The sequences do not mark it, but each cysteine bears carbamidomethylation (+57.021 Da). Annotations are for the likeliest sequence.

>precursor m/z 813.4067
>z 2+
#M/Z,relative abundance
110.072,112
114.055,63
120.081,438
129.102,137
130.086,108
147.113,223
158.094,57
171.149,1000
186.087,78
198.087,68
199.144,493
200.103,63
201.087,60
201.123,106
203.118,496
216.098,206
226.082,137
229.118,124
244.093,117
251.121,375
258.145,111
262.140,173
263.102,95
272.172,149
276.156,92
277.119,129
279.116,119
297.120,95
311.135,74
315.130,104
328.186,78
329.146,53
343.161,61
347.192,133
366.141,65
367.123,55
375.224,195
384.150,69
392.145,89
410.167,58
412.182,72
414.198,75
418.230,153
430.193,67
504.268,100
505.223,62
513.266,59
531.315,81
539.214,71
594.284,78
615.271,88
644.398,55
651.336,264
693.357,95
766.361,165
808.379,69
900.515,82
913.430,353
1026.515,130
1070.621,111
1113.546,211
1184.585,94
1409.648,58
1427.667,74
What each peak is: 147.113: y_1 +K | 262.140: y_2 +D | 375.224: y_3 +L | 504.268: y_4 +E | 651.336: y_5 +F | 766.361: y_6 +D | 913.430: y_7 +F | 1026.515: y_8 +I | 1113.546: y_9 +S | 1184.585: y_10 +A | 1427.667: y_12 +EN | 199.144: b_2 +VV | 328.186: b_3 +E | 513.266: b_5 +NA | 129.102: y_1-H2O | 130.086: y_1-NH3 | 1409.648: y_12-H2O | 171.149: a_2 | 158.094: internal NA-CO | 186.087: internal NA | 201.123: internal SI | 216.098: internal EN-CO | 226.082: internal EN-H2O | 229.118: internal VE | 244.093: internal EN | 263.102: internal FD | 277.119: internal FE | 297.120: internal ENA-H2O | 315.130: internal ENA | 343.161: internal VEN | 392.145: internal DFE | 414.198: internal VENA | 539.214: internal FDFE | 120.081: imm(F)
Putative peptide: VVENASIFDFELDK
Match confidence: almost certain
Modified residues: none; Precursor mass error: +0.2 ppm; Matched intensity: 65%; Bond coverage: 12 of 13; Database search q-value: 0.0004; Measured neutral mass: 1624.799 Da; Order not fixed by the main ion series: none

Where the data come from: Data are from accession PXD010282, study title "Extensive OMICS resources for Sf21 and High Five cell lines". The study's record names Spodoptera frugiperda and Trichoplusia ni. Experimental condition: strain: Sf21; material: cells; extract: tryptic peptides, high pH reversed-phase prefractionated; method: MaxQuant Andromeda peak list, HCD FTMS. Cleavage enzyme: trypsin. Peaks come from MaxQuant's processed lists, in which most multiply charged fragments are given as 1+.